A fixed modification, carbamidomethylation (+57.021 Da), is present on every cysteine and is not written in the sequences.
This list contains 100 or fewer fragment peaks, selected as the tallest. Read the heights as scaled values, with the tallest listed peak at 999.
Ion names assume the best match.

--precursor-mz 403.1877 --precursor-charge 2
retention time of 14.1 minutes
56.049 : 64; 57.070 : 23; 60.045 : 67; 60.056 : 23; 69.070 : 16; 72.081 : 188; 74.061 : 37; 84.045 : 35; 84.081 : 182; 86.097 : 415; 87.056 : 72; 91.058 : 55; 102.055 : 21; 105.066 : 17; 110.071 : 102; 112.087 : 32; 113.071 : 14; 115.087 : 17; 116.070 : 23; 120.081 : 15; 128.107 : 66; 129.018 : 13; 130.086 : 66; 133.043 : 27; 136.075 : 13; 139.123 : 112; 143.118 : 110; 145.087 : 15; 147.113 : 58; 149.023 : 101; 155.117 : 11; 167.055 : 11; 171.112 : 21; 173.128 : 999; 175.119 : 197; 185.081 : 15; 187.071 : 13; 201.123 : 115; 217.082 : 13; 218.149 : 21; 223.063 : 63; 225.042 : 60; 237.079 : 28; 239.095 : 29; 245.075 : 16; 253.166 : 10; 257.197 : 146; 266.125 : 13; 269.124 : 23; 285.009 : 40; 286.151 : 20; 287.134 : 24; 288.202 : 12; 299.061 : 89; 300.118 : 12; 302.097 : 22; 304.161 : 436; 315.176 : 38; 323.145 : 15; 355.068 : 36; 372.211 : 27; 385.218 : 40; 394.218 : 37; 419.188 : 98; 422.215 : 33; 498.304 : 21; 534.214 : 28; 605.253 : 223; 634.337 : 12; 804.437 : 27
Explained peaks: 175.12 -> y1 +R, 304.16 -> y2 +E, 419.19 -> y3 +D, 534.21 -> y4 +D, 605.25 -> y5 +A, 201.12 -> b2 +SI, 286.15 -> y2-H2O, 287.13 -> y2-NH3, 60.05 -> a1, 173.13 -> a2, 187.07 -> int(AD), 217.08 -> int(DE-CO), 245.08 -> int(DE), 302.10 -> int(ADD), 84.05 -> imm. E-H2O, 86.10 -> imm. L/I, 102.06 -> imm. E, 112.09 -> imm. R-NH3
Suggested sequence: SIADDER
Assignment confidence: 99%
Mods: none
Chemical formula: C31H52N10O15
Monoisotopic mass: 804.3614 Da
Error: -0.6 ppm
Matched intensity: 54%
Neutral mass: 804.361 Da

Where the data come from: The sample originates from Schistosoma mansoni. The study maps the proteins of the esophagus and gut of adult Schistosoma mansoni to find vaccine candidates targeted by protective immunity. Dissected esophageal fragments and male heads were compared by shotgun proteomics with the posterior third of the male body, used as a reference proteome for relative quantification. Sample conditions: material: male posterior third (back end); time: adult, 45 days after mouse infection; sex: male. The proteins underwent trypsin digestion.